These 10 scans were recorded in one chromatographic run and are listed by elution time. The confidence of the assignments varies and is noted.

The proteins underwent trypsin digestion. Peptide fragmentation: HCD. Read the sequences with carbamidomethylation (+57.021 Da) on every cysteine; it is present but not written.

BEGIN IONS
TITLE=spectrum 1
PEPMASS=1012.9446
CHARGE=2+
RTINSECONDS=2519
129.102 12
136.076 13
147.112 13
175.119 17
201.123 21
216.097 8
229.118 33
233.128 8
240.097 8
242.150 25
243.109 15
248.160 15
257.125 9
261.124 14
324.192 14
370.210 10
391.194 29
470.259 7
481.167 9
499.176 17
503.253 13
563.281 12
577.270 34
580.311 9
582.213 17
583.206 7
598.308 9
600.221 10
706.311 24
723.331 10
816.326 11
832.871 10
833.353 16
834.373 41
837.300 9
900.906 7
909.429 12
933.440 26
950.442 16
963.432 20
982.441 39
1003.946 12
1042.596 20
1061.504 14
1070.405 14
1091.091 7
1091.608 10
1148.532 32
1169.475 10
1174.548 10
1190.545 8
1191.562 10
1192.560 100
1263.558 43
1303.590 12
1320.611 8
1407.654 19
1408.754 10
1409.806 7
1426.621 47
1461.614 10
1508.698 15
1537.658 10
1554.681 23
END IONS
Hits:
- EGDNTTSQPWSVQW[+31.9898]ETK, less likely
What each peak is:
129.102,y1-H2O
147.112,y1
248.160,y2
499.176,b5-H2O
600.221,b6-H2O
723.331,y5
909.429,y7
1003.946,prec-H2O^2
1174.548,y9-H2O
1192.560,y9
1303.590,y10-NH3
1320.611,y10
1407.654,y11
1508.698,y12

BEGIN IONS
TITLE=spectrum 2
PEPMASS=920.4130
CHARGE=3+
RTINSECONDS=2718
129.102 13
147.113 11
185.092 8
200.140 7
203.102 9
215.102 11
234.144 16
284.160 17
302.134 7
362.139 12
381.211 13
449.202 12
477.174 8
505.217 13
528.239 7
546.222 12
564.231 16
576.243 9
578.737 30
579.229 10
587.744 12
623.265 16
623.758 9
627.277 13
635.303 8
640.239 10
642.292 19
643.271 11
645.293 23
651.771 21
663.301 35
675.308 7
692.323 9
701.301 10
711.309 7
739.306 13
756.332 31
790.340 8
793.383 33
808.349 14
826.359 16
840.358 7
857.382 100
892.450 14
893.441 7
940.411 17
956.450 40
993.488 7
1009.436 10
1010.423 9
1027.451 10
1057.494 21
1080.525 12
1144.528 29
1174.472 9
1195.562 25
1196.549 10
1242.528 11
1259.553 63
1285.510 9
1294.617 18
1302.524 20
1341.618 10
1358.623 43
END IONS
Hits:
- TTVMDVYNSM[+31.9898]AGVVDSTVTNNM[+15.9949]FSK, about even
- TTVM[+31.9898]DVYNSMAGVVDSTVTNNM[+15.9949]FSK, less likely
What each peak is, assuming the first:
129.102,y1-H2O
147.113,y1
185.092,b2-H2O
203.102,b2
215.102,internal-DV
234.144,y2
284.160,b3-H2O
302.134,internal-VDS
381.211,y3
477.174,internal-TNNM[+15.9949]
642.292,y5
739.306,y6-NH3
756.332,y6
793.383,y15^2
840.358,y7-NH3
857.382,y7
892.450,y8-CH4SO
956.450,y8
1057.494,y9
1080.525,y10-CH4SO
1144.528,y10
1174.472,b10
1195.562,y11-CH4SO
1242.528,y11-NH3
1259.553,y11
1285.510,b12-NH3
1294.617,y12-CH4SO
1302.524,b12
1358.623,y12

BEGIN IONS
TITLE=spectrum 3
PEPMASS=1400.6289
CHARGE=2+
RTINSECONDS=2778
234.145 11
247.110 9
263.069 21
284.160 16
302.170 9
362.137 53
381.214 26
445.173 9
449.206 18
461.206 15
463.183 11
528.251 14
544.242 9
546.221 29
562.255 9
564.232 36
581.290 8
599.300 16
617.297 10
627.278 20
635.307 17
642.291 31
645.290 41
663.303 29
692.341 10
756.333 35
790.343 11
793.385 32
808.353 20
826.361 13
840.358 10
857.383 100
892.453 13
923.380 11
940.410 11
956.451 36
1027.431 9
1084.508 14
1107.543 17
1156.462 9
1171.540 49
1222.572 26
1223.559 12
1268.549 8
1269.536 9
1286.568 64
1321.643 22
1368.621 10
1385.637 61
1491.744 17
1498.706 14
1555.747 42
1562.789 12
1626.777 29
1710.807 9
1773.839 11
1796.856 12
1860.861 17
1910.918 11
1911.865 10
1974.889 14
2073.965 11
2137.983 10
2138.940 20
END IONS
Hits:
- TTVMDVYNSM[+31.9898]AGIVDSQVTNNM[+15.9949]FSK, about even
- TTVM[+31.9898]DVYNSMAGIVDSQVTNNM[+15.9949]FSK, about even
What each peak is, assuming the first:
234.145,y2
284.160,b3-H2O
302.170,b3
381.214,y3
528.251,y4
642.291,y5
692.341,y6-CH4SO
756.333,y6
793.385,y7-CH4SO
840.358,y7-NH3
857.383,y7
892.453,y8-CH4SO
956.451,y8
1084.508,y9
1107.543,y10-CH4SO
1156.462,b10-H2O
1171.540,y10
1222.572,y11-CH4SO
1268.549,y11-H2O
1269.536,y11-NH3
1286.568,y11
1321.643,y12-CH4SO
1368.621,y12-NH3
1385.637,y12
1491.744,y14-CH4SO
1555.747,y14
1562.789,y15-CH4SO
1626.777,y15

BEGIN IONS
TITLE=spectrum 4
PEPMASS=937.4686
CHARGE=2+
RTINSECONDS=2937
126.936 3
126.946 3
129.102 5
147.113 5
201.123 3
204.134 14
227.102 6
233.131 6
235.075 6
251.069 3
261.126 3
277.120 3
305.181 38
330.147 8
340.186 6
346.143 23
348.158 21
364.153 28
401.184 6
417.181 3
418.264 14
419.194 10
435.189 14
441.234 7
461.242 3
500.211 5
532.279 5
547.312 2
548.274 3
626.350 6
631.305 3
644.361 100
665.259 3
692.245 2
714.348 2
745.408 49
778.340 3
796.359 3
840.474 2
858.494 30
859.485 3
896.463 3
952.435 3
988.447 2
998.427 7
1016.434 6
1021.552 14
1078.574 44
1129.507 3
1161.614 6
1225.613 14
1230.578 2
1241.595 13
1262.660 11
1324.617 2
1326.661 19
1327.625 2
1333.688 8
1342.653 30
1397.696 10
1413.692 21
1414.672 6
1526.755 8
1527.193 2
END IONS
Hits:
- ISM[+15.9949]LATM[+31.9898]GYITPEITGK, highly likely
Calculated monoisotopic mass: 1872.9213 Da; Cleavages seen: 15 of 16; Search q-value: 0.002
What each peak is:
129.102,y1-H2O
147.113,y1
201.123,b2
204.134,y2
227.102,internal-PE
233.131,internal-M[+15.9949]L-CO
235.075,internal-SM[+15.9949]
261.126,internal-M[+15.9949]L
305.181,y3
330.147,b3-H2O
340.186,internal-PEI
348.158,b3
418.264,y4
419.194,internal-SM[+15.9949]LA
441.234,internal-ITPE
461.242,b4
532.279,b5
547.312,y5
626.350,y6-H2O
644.361,y6
745.408,y7
778.340,b7-H2O
796.359,b7
840.474,y8-H2O
858.494,y8
988.447,a9
998.427,b9-H2O
1016.434,b9
1021.552,y9
1078.574,y10
1230.578,b11
1241.595,y11
1327.625,b12
1342.653,y12
1413.692,y13

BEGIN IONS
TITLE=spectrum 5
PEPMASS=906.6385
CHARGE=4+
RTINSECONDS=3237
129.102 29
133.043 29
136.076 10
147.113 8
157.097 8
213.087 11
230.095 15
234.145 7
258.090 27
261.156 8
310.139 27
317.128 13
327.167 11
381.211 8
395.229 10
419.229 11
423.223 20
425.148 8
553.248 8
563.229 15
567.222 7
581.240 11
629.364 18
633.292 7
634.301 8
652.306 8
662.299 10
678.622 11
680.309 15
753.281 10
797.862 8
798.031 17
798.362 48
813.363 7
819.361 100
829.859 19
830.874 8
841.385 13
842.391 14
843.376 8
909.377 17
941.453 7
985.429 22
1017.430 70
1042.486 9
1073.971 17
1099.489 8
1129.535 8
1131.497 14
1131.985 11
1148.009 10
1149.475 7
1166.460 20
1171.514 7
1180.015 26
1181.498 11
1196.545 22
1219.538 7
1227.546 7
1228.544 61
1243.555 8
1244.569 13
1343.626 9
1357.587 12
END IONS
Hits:
- GVCTYVNDPCPPDIPYDCRDQM[+15.9949]YCPLGTNK as its M+2 isotope, almost certain
Calculated monoisotopic mass: 3620.5139 Da; Cleavages seen: 16 of 29; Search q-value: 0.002
What each peak is:
129.102,a2
133.043,imm. C(cam)
136.076,imm. Y
147.113,y1
157.097,b2
213.087,internal-DP
230.095,internal-PC-CO
258.090,internal-PC
261.156,y2
310.139,internal-PPD
317.128,b3
419.229,y4
423.223,internal-PPDI
425.148,internal-CTY
553.248,a5
563.229,b5-H2O
567.222,internal-PCPPD
581.240,b5
629.364,y6
662.299,b6-H2O
678.622,y16^3
680.309,b6
797.862,y13-CH4SO^2
798.362,y13-CH4SO^2+i
819.361,y20^3
829.859,y13^2
909.377,b8
985.429,y16-CH4SO^2
1017.430,y16^2
1073.971,y17^2
1099.489,y9
1148.009,y19-CH4SO^2
1166.460,b10
1180.015,y19^2
1196.545,y20-CH4SO^2
1219.538,y20-H2O^2
1227.546,y10
1228.544,y20^2

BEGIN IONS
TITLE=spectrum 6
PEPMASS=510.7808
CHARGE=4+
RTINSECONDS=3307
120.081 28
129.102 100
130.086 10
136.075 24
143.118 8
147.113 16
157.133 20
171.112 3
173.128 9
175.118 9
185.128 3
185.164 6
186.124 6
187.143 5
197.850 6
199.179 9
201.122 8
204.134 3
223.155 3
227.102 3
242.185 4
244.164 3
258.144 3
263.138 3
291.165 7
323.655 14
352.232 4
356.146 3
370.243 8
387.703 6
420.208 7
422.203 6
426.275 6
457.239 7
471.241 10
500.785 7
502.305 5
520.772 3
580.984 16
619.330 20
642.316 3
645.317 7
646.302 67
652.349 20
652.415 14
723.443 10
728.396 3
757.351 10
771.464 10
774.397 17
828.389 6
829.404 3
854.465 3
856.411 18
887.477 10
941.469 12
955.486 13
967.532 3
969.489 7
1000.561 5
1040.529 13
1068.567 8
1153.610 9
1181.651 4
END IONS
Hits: no confident match

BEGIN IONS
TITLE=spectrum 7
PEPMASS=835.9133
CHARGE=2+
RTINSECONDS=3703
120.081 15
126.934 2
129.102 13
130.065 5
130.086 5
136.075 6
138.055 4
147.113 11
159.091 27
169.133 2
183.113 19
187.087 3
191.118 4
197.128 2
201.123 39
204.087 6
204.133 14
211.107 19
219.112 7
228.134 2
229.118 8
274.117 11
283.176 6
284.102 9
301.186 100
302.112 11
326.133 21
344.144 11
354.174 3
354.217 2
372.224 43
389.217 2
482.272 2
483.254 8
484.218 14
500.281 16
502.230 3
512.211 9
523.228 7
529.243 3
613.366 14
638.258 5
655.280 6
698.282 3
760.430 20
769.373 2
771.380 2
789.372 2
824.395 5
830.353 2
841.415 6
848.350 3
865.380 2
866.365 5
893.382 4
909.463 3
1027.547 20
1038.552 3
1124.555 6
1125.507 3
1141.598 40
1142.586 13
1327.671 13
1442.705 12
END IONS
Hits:
- EVDWNN[-17.0265]GIFLQAPGK, more likely than not
What each peak is:
120.081,imm. F
129.102,y1-H2O
130.086,y1-NH3
147.113,y1
159.091,imm. W
201.123,a2
204.133,y2
211.107,b2-H2O
229.118,b2
274.117,internal-DW-CO
283.176,y3-H2O
301.186,y3
302.112,internal-DW
326.133,b3-H2O
344.144,b3
354.174,internal-QAPG
372.224,y4
389.217,internal-FLQ
483.254,y5-NH3
500.281,y5
512.211,b4-H2O
613.366,y6
760.430,y7
771.380,y14^2
893.382,b8-H2O
1027.547,y10
1124.555,y11-NH3
1141.598,y11
1327.671,y12
1442.705,y13

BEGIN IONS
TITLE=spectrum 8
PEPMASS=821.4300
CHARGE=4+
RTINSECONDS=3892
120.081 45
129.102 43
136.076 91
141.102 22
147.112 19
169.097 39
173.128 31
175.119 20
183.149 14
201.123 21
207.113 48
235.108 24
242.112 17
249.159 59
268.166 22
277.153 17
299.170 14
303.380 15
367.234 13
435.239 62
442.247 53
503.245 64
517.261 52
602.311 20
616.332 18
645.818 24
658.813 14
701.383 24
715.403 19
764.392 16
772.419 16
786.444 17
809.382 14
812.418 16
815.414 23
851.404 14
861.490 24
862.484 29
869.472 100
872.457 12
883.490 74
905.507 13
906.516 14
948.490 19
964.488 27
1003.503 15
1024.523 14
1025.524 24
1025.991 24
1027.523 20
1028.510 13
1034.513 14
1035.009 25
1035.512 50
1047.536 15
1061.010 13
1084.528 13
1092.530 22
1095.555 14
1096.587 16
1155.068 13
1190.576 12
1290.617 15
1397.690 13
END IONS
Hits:
- AYQGFLEFKDVVEKNQVSTASAPAVVPSGDK as its M+1 isotope, highly likely
Calculated monoisotopic mass: 3280.6616 Da; Cleavages seen: 8 of 30; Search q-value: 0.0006
What each peak is:
120.081,imm. F
129.102,y1-H2O
136.076,imm. Y
147.112,y1
207.113,a2
235.108,b2
242.112,internal-PSG
268.166,internal-PAV
367.234,internal-PAVV
435.239,y9^2
503.245,y5
602.311,y6
701.383,y7
772.419,y8
809.382,b7
869.472,y9

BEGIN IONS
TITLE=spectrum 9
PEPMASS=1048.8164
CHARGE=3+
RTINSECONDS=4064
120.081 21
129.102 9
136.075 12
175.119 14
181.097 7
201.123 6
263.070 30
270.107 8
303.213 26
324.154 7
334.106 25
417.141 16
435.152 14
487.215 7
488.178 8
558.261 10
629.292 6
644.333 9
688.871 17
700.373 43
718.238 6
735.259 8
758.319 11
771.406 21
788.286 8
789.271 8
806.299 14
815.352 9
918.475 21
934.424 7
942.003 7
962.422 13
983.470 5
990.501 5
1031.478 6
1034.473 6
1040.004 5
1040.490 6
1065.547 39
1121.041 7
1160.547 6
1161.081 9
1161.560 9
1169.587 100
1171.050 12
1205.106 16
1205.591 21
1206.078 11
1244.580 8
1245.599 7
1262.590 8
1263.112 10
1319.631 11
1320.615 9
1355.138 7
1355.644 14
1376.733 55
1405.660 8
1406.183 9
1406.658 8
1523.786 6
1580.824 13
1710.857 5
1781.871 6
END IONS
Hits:
- M[+15.9949]DATANDAPPEYAAEGFPTIFFAPANDKR as its M+1 isotope, almost certain
Calculated monoisotopic mass: 3142.4342 Da; Cleavages seen: 17 of 28; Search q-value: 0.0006
What each peak is:
120.081,imm. F
136.075,imm. Y
175.119,y1
263.070,b2
270.107,b3-CH4SO
303.213,y2
324.154,internal-PPE
334.106,b3
417.141,b4-H2O
435.152,b4
487.215,internal-PPEY
488.178,b5-H2O
629.292,internal-PPEYAA
688.871,y12^2
700.373,y6
718.238,b7-NH3
735.259,b7
771.406,y7
788.286,b8-H2O
789.271,b8-NH3
806.299,b8
918.475,y8
1065.547,y9
1121.041,y20^2
1161.081,y21-NH3^2
1169.587,y21^2
1205.106,y22^2
1262.590,y23^2
1319.631,y24^2
1355.138,y25^2
1355.644,y25^2+i
1376.733,y12
1405.660,y26^2
1523.786,y13
1580.824,y14

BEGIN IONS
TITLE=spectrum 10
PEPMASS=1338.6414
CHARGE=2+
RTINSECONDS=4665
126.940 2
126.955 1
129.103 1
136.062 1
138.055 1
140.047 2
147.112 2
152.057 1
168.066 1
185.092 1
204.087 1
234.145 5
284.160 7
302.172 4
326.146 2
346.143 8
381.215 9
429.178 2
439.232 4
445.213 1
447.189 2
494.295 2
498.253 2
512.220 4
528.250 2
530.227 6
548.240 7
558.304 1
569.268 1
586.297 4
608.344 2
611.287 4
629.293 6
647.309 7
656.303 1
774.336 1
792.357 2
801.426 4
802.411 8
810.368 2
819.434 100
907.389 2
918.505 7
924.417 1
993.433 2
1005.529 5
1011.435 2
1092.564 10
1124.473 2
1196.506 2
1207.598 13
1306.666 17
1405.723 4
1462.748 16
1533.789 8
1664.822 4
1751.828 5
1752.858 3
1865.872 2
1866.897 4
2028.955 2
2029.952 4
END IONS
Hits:
- TTVMDVYNSMAGVVDSSVPNNLFSK as its M+1 isotope, almost certain
Calculated monoisotopic mass: 2674.2619 Da; Cleavages seen: 20 of 24; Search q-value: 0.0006
What each peak is:
129.103,y1-H2O
147.112,y1
185.092,b2-H2O
234.145,y2
284.160,b3-H2O
302.172,b3
326.146,internal-PNN
346.143,internal-VMD
381.215,y3
439.232,internal-PNNL
445.213,internal-VMDV
447.189,internal-TVMD
494.295,y4
530.227,b5-H2O
548.240,b5
586.297,internal-PNNLF
608.344,y5
629.293,b6-H2O
647.309,b6
792.357,b7-H2O
801.426,y7-H2O
802.411,y7-NH3
810.368,b7
819.434,y7
907.389,b8-NH3
918.505,y8
924.417,b8
993.433,b9-H2O
1005.529,y9
1011.435,b9
1092.564,y10
1124.473,b10-H2O
1196.506,b11-NH3
1207.598,y11
1306.666,y12
1405.723,y13
1462.748,y14
1533.789,y15
1664.822,y16
1751.828,y17
1865.872,y18
2028.955,y19
2029.952,y19+i